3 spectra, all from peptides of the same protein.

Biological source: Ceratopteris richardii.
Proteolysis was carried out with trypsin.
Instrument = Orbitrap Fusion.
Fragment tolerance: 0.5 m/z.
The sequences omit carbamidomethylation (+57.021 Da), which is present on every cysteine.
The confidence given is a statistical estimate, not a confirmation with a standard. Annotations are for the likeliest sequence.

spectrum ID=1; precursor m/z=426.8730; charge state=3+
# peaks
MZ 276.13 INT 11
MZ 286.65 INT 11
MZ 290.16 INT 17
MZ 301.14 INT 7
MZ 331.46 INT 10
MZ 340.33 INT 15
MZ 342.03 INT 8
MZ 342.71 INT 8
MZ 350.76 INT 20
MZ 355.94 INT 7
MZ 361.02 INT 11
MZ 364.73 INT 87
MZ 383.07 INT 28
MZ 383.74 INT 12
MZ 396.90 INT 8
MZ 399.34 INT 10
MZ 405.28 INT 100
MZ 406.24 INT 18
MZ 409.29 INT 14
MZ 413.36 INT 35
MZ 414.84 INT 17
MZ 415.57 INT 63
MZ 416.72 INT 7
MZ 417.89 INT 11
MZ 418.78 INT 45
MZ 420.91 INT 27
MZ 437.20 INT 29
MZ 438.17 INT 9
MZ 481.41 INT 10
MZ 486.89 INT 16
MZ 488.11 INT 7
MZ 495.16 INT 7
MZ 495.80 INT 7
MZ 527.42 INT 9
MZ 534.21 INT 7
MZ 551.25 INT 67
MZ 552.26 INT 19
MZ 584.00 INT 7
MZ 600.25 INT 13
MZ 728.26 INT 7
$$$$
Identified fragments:
ion	m/z
y4++	276.13
y2+	290.16
b2+	301.14
y5++	340.33
b5++	364.73
y6++	396.90
parent-H2O+++	420.91
y3+	437.20
y3+ iso1	438.17
b7++	495.16
y4-NH3+	534.21
y4+	551.25
y4+ iso1	552.26
b4+	600.25
b5+	728.26
Match: YHWLQNFDR (confidence 0.99)

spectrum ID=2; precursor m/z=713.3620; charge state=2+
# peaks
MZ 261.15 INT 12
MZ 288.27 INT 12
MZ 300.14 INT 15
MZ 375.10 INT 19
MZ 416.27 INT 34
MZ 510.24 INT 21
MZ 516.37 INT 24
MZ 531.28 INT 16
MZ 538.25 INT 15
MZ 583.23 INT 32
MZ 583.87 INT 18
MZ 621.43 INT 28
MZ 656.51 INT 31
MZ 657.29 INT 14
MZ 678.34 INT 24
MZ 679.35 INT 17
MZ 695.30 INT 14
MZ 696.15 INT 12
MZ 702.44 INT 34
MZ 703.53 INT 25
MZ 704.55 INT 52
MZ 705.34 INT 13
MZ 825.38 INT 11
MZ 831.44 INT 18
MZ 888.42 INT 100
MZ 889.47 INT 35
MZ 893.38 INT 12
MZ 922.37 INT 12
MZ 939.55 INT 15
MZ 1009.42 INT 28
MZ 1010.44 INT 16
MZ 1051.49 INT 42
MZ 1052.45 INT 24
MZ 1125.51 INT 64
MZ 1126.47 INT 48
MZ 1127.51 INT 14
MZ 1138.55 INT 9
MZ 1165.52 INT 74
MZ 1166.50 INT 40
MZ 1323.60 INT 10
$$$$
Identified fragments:
ion	m/z
b2+	261.15
y2+	288.27
b3+	375.10
y6++	416.27
a4+	510.24
y4+	516.37
b4+	538.25
y9++	583.23
y5+	702.44
parent-H2O++	704.55
y6+	831.44
y7+	888.42
y7+ iso1	889.47
b7-NH3+	893.38
y8+	1051.49
y8+ iso1	1052.45
b9+	1138.55
y9+	1165.52
y9+ iso1	1166.50
Match: LFNYGEWEVLR (confidence 0.99)

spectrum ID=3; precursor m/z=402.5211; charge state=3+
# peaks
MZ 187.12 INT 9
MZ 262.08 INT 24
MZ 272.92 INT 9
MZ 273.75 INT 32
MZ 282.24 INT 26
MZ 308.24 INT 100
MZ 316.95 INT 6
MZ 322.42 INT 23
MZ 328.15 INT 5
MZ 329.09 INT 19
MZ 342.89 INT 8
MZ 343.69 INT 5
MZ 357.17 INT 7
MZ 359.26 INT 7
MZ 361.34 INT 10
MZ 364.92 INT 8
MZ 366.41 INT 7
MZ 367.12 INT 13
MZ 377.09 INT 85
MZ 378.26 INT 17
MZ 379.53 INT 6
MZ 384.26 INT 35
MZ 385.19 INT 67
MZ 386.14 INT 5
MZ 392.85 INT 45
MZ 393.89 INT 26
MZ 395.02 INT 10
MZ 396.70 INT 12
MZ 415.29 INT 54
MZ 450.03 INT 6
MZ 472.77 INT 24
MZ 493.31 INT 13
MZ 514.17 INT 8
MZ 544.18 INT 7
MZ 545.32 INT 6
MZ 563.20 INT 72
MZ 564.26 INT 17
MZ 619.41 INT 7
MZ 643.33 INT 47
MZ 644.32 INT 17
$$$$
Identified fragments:
ion	m/z
y2+	262.08
b4++	272.92
y4++	282.24
b5++	322.42
y3-H2O+	359.26
y3+	377.09
y3+ iso1	378.26
parent-H2O+++	396.70
b6++	415.29
b7++	472.77
y7++	493.31
b4+	544.18
y4+	563.20
y4+ iso1	564.26
b5+	643.33
b5+ iso1	644.32
Match: GYHWVWDSR (confidence 0.99)

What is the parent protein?
1,4-alpha-glucan branching enzyme (KP509_17G017100, A0A8T2SVY4).

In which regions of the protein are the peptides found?
GYHWVWDSR (447-455), LFNYGEWEVLR (456-466), YHWLQNFDR (718-726).

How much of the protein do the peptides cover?
Covered: 29 of 840 residues = 3%.